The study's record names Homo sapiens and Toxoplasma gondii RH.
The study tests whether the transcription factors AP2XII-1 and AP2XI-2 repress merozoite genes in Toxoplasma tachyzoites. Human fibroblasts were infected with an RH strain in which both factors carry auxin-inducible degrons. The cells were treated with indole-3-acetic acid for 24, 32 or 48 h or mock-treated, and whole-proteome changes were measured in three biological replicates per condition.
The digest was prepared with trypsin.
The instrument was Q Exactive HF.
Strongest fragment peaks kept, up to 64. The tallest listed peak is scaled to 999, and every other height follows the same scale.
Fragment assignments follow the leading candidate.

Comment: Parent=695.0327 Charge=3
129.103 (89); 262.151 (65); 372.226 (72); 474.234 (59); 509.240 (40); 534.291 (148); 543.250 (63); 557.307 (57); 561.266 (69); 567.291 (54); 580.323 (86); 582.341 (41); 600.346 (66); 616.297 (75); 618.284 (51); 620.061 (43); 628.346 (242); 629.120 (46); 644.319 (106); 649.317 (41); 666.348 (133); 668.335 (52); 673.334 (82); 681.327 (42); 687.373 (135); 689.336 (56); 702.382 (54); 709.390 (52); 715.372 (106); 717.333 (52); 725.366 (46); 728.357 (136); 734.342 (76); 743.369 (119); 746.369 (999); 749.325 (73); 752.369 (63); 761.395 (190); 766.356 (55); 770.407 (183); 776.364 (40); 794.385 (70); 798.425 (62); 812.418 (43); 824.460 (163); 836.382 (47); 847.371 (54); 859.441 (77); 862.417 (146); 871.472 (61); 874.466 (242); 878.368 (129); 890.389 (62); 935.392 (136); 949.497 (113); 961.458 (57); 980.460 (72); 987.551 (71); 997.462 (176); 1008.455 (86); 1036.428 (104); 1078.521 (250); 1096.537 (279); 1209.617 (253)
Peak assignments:
y5 534.291
y6 649.317
y7 746.369
y8 874.466
y9 987.551
y15^2+ 770.407
y19^2+ 949.497
b7 681.327
b8 752.369
b11 997.462
b12 1096.537
b13 1209.617
y1-H2O 129.103
y7-H2O 728.357
y15-H2O^2+ 761.395
b9-NH3 836.382
b11-NH3 980.460
b12-H2O 1078.521
Possible peptides:
#1 GQSATVHATGSVLKPDGTTQK - 99%
Calculated mass: 2082.0705 Da | Mass error: +2.7 ppm | Species: Toxoplasma gondii | Order not shown by the fragments: G1-Q2, S3-V6, T9-S11, G17-K21